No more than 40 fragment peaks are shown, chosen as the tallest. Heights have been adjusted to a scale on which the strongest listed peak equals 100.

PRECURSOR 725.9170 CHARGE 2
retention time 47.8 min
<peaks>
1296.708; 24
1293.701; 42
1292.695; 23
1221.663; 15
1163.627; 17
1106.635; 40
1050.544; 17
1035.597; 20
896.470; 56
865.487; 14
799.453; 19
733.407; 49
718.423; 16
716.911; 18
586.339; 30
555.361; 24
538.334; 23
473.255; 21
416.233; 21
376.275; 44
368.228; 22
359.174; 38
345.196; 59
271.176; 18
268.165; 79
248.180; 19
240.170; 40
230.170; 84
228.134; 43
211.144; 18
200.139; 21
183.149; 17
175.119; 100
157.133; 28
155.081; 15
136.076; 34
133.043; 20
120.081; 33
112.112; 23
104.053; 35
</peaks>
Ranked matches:
1) [+229.1629]-DAGLFYPGIIR (very strong)
Share of listed intensity explained: 62%; Backbone bonds with an ion: 9 of 10; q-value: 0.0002; Residues the ladder does not order: P7-G8
Annotated peaks: immonium F at 120.081, immonium Y at 136.076, int PG at 155.081, y1 at 175.119, tag ion at 230.170, int PGI at 268.165, y2-NH3 at 271.176, b1 at 345.196, b2 at 416.233, b3 at 473.255, y5-NH3 at 538.334, y5 at 555.361, b4 at 586.339, precursor-H2O++ at 716.911, y6 at 718.423, b5 at 733.407, y7 at 865.487, b6 at 896.470, y9 at 1035.597, b8 at 1050.544, y10 at 1106.635, b9 at 1163.627

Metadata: Material from Oceanidesulfovibrio marinus was analysed. Sample conditions: run type: fraction series; strain: CS1; material: cells. The digesting enzyme was trypsin. MS/MS on Q Exactive Plus, fragmentation by HCD.